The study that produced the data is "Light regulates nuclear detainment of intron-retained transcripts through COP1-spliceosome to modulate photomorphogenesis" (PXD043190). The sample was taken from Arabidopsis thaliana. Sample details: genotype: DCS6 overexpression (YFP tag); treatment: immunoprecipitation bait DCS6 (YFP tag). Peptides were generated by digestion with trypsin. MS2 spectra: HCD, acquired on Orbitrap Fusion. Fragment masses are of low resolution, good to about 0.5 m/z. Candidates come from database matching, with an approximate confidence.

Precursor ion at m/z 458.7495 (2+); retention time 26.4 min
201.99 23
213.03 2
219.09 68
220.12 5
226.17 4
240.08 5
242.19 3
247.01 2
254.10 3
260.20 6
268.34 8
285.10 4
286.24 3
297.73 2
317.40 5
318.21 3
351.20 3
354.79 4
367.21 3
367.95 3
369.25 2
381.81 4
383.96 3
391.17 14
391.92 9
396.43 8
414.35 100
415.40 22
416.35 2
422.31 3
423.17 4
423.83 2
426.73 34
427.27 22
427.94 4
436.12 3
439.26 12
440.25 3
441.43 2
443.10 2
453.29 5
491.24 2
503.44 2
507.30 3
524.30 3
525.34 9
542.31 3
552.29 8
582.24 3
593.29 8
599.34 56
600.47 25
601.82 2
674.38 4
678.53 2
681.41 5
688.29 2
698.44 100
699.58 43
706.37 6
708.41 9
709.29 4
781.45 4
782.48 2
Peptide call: AM[+15.9949]VGQPGLK, firm, 99%
PTMs: oxidation on M2; Chemical formula: C39H69N11O12S; Calculated monoisotopic mass: 915.4848 Da; Precursor mass error: -0.4 ppm; Share of listed intensity explained: 62%; Bond coverage: 5 of 8; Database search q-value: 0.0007; Neutral mass: 915.484 Da; Specificity: one end was not made by the enzyme
Peak labels: 219.09 is b2, 242.19 is y2-H2O, 260.20 is y2, 318.21 is b3, 414.35 is y4, 415.40 is y4 isotope, 525.34 is y5-NH3, 542.31 is y5, 582.24 is b6-H2O, 599.34 is y6, 600.47 is y6 isotope, 681.41 is y7-NH3, 698.44 is y7, 699.58 is y7 isotope